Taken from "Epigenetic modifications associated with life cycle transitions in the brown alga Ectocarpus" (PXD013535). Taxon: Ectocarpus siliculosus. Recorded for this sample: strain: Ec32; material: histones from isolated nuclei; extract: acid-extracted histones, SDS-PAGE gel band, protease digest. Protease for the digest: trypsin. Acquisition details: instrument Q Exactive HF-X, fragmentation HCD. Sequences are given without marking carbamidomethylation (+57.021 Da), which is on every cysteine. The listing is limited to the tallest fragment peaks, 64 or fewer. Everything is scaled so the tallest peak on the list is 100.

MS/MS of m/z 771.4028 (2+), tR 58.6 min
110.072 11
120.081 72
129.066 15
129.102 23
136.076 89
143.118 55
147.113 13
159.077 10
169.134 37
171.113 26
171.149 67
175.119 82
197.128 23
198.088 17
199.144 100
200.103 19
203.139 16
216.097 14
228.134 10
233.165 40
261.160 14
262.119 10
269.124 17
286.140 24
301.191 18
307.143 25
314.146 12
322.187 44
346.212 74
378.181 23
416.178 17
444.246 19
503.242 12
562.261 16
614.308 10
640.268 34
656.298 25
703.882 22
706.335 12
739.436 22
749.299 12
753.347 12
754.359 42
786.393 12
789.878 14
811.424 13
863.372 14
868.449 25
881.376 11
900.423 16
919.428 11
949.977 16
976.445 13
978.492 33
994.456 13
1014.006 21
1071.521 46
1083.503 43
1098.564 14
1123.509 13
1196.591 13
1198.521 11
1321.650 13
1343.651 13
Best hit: VVFIGTETHNPGSIA, probability 0.80; another sequence or form, probability 0.20
Neutral mass: 1540.791 Da
Labelled peaks: y2+ = 203.139, y5+ = 444.246, y11+ = 1083.503, y12+ = 1196.591, y13+ = 1343.651, b2+ = 199.144, b3+ = 346.212, b10+ = 1098.564, b13-H2O+ = 1321.650, a2+ = 171.149, NPG internal = 269.124, Imm-H = 110.072, Imm-F = 120.081